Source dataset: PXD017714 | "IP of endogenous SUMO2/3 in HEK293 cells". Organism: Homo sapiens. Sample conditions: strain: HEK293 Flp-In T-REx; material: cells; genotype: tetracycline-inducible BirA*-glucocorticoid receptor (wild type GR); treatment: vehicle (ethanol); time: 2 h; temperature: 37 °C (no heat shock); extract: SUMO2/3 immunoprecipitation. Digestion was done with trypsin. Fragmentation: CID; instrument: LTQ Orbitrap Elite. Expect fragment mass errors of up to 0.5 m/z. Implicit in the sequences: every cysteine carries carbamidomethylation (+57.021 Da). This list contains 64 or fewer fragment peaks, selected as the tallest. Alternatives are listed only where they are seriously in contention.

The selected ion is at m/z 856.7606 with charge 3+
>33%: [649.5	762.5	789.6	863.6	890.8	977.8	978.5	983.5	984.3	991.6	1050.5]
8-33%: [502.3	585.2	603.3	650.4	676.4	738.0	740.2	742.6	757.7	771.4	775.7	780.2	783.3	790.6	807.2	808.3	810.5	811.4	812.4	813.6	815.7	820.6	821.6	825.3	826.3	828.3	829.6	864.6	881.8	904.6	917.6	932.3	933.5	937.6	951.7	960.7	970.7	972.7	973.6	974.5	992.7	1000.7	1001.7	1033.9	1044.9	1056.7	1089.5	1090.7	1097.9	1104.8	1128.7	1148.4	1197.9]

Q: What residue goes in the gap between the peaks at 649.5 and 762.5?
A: The gap is 113.0, which matches leucine or isoleucine (L/I), residue mass 113.1.

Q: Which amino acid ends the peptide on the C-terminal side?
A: The residue is arginine (R).

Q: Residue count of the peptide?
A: Number of residues: 22.

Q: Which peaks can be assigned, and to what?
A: y4 = 502.3, y5 = 649.5, y5 13C = 650.4, b13^2 = 740.2, y6 = 762.5, b7 or b14^2 = 789.6, y7 = 863.6, y7 13C = 864.6, y15^2 = 890.8, b17-H2O^2 = 951.7, b17^2 = 960.7, y8-H2O or a9 = 973.6, y8 = 991.6, b21^2 = 1197.9

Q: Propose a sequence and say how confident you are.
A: IKVEDGFPDFQDSVQTLFQQAR (confidence 0.99)

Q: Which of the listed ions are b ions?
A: b13, b17 and b21.